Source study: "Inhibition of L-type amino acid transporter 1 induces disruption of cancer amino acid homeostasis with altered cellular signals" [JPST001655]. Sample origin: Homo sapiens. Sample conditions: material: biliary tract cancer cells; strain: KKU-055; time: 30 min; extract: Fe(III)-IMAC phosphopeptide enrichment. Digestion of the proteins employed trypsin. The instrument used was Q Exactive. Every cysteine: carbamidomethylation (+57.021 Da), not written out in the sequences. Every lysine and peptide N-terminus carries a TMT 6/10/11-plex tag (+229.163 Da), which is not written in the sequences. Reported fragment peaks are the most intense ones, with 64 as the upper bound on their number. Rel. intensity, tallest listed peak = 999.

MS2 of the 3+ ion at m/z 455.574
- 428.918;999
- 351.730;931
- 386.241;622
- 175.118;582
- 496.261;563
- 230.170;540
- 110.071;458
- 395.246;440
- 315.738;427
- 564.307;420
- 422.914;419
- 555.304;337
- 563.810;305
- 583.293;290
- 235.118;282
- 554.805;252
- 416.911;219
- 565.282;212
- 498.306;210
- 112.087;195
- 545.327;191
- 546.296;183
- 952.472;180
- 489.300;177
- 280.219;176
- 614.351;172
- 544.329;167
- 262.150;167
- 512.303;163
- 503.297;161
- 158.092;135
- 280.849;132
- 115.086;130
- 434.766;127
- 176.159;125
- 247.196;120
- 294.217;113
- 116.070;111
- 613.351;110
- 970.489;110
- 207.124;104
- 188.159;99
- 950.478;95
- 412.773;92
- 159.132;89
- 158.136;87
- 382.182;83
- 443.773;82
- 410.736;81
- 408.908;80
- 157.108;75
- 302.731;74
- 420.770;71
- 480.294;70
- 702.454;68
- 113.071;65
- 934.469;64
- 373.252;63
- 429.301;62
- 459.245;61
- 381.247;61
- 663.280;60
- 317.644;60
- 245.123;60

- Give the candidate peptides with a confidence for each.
  KDS(ph)PHSR (confidence 99%)

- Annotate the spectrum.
  y1 = 175.118; y2 = 262.150; y4 = 496.261; b1^2+ = 294.217; b2 = 702.454; b2^2+ = 351.730; y1-18 = 157.108; y1-17 = 158.092; y2-17 = 245.123; y3-17 = 382.182; y5-98 = 565.282; b3-98^2+ = 386.241; b4-98^2+ = 434.766; b5-98^2+ = 503.297; precursor-98^3+ = 422.914; imm(H) = 110.071; imm(R-17) = 112.087; whole tag = 230.170

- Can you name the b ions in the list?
  b1 and b2.